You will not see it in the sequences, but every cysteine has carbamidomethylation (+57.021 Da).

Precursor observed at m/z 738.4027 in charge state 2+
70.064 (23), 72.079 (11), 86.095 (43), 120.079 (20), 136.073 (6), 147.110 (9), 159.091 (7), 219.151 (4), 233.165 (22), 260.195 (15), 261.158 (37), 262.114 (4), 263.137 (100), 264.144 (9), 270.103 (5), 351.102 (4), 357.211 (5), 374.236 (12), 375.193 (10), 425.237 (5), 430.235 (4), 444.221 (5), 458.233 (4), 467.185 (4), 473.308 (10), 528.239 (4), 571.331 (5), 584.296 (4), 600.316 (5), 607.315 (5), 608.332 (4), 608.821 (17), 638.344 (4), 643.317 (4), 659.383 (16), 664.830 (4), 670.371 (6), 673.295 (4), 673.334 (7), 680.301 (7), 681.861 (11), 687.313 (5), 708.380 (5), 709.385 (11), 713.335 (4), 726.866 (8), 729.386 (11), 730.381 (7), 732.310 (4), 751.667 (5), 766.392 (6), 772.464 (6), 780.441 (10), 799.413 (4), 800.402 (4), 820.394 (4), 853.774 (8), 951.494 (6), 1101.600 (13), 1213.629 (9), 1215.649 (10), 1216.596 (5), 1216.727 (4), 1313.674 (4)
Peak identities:
m/z 72.079: immonium V
m/z 86.095: immonium L/I
m/z 120.079: immonium F
m/z 159.091: immonium W
m/z 233.165: a2
m/z 260.195: y2
m/z 261.158: b2
m/z 357.211: y3-NH3
m/z 374.236: y3
m/z 458.233: b4-H2O
m/z 473.308: y4
m/z 608.332: y10^2
m/z 659.383: y5
m/z 681.861: y11^2
m/z 687.313: b6-NH3
m/z 729.386: parent-H2O^2
m/z 772.464: y6
m/z 799.413: b7-H2O
m/z 800.402: b7-NH3
m/z 1101.600: y9
m/z 1215.649: y10
m/z 1216.596: b10
Candidates: {"IFNTNNLWVNLK": "99%"}
Modifications: none; Calculated mass: 1474.7932 Da; Explained intensity: 43%; Bond coverage: 8 of 11; Source protein: UTP--glucose-1-phosphate uridylyltransferase (L484_007784, W9S3E1); Residues: 299-310; Precursor neutral mass: 1474.791 Da

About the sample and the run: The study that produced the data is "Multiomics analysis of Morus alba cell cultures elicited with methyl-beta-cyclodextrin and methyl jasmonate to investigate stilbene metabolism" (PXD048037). Sample source (organism): Morus alba. Protein cleavage by trypsin. Run on 6550 iFunnel Q-TOF LC/MS, fragmented with CID.